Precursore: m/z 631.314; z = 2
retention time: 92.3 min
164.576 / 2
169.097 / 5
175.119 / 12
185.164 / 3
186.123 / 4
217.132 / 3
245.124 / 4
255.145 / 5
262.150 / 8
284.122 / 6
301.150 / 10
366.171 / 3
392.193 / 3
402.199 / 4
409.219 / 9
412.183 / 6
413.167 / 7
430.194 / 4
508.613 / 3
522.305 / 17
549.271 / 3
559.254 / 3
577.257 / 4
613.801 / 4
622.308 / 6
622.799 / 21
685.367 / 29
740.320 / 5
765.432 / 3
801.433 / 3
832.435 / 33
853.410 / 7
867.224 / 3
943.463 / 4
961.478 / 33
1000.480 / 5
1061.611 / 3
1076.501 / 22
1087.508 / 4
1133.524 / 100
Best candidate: KGDEFYLFSR
Probability: 99%
PTMs: none; Theoretical neutral mass: 1260.6139 Da; Bond coverage: 9 of 9; Measured neutral mass: 1260.613 Da; Order taken from the database: none
Marked peaks:
y1+: 175.119
y2+: 262.150
y3+: 409.219
y4+: 522.305
y5+: 685.367
y6+: 832.435
y7+: 961.478
y8+: 1076.501
y9+: 1133.524
b2+: 186.123
b3+: 301.150
b4+: 430.194
b5+: 577.257
b6+: 740.320
b7+: 853.410
b8+: 1000.480
b9+: 1087.508
y2-NH3+: 245.124
y3-NH3+: 392.193
y7-H2O+: 943.463
b2-NH3+: 169.097
b3-NH3+: 284.122
b4-H2O+: 412.183
b4-NH3+: 413.167
b5-H2O+: 559.254
a4+: 402.199
parent-H2O++: 622.308
parent-NH3++: 622.799

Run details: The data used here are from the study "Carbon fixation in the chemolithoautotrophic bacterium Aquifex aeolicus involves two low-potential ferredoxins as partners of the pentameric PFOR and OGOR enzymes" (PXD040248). Species: Aquifex aeolicus. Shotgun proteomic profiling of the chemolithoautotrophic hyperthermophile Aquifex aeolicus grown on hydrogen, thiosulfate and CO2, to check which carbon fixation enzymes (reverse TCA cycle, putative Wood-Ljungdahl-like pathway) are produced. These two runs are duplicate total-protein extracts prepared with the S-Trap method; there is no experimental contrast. The proteins underwent trypsin digestion. Instrument: Q Exactive, HCD.